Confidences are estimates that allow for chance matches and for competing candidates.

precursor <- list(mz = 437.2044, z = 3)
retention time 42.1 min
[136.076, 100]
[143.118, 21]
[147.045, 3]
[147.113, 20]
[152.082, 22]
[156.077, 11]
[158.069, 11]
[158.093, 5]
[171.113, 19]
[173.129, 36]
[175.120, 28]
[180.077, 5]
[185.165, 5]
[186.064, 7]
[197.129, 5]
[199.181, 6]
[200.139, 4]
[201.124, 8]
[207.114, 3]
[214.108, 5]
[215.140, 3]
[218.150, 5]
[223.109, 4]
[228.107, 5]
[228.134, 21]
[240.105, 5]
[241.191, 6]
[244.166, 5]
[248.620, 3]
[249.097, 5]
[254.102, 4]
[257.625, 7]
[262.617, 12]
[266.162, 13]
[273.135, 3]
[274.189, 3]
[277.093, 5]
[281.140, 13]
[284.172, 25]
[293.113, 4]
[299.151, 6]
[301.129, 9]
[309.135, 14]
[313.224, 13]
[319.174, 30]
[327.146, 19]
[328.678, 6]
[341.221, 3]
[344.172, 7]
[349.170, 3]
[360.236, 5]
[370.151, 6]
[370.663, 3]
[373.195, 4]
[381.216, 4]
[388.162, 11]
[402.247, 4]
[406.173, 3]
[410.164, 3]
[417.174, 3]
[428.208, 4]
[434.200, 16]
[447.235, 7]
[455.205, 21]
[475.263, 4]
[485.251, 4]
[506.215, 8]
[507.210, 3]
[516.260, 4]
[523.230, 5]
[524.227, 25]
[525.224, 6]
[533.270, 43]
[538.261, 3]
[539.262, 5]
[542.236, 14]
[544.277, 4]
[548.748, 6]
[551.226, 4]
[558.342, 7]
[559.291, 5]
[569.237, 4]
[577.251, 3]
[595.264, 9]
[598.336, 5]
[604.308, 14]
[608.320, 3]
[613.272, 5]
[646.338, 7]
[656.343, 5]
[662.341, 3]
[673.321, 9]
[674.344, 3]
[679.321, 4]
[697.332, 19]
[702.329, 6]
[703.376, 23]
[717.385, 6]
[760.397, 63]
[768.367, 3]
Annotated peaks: y(1) 147.113, y(2) 284.172, y(3) 447.235, y(5) 697.332, y(5)^2 349.170, y(6) 768.367, y(7)^2 428.208, b(1) 180.077, b(2) 327.146, b(3) 455.205, b(3)^2 228.107, b(4) 542.236, b(5) 613.272, y(2)-H2O 266.162, y(4)-H2O 516.260, y(5)-H2O 679.321, b(2)-H2O 309.135, b(4)-H2O 524.227, b(4)-H2O^2 262.617, b(5)-H2O 595.264, a(1) 152.082, a(2) 299.151, int SYH-H2O 370.151, int SYH 388.162, int YSYH 551.226, imm(Y) 136.076
Rank 1: (ac)-HFQSAYSYHK
Assignment confidence: fairly high, 90%
Next best: nothing close
Mods: acetylation on the N-terminus | Formula: C61H80N16O17 | Explained intensity: 37% | Protein: Uncharacterized protein (A0A8R2M5H8) | Residues: 242-251

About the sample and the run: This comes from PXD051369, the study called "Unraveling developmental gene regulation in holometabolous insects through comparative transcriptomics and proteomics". Source species: Bombyx mori. Developmental time course of the silkworm Bombyx mori covering egg, larval, pupal and adult stages, profiled by paired proteomics and 3' RNA-seq from the same whole-animal samples. Five pooled replicates per timepoint were measured by label-free single-shot proteomics to characterise stage-specific protein dynamics and compare them with transcripts and with Drosophila melanogaster. The sample: material: whole animal; time: pupa, day 3 post-pupation; stage: pupa. The digestion used trypsin. Fragmentation: HCD; instrument: Orbitrap Exploris 480.